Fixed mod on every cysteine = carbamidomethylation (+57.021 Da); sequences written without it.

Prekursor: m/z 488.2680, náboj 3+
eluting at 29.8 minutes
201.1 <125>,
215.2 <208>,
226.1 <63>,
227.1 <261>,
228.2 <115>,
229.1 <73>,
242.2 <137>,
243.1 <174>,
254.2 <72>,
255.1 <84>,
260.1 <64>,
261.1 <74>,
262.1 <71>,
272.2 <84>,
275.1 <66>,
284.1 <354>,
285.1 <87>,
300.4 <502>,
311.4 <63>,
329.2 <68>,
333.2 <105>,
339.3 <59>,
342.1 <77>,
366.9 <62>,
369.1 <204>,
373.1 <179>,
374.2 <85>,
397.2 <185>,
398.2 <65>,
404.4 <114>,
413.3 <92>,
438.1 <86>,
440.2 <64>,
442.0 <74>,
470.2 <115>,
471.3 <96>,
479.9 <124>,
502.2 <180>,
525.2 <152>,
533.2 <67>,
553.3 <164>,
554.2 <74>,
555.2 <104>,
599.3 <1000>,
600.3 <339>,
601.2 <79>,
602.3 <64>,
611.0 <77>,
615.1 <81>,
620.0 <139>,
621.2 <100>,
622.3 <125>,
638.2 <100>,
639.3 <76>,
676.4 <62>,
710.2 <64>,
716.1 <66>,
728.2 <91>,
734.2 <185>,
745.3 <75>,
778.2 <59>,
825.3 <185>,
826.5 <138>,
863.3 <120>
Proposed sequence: IKPADIPEPETPR
How sure: 0.99
Elemental formula: C65H107N17O21; Theoretical neutral mass: 1461.7827 Da; Bonds covered: 9 of 12; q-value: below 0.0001; Protein match: Transcriptional activator RocR (rocR, P38022); Position in protein: 392-404; Neutral mass: 1461.782 Da; Stretches of unproven order: I1-K2, A4-D5, P12-R13
Ion assignments: 599.3 = y5 | 300.4 = y5²⁺ | 600.3 = y5 iso1 | 825.3 = y7 | 502.2 = y4 | 373.1 = y3 | 525.2 = b5 | 242.2 = b2 | 470.2 = y8²⁺ | 413.3 = y7²⁺ | 728.2 = y6 | 272.2 = y2 | 339.3 = b3

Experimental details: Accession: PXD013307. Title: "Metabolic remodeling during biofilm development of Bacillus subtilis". The sample was taken from Bacillus subtilis subsp. subtilis NCIB 3610 = ATCC 6051 = DSM 10. The sample: strain: NCIB 3610; material: pellicle biofilm cells; time: 28 h. Cleaved with trypsin. Fragmentation: HCD. The fragment scans are low resolution (about ±0.5 m/z).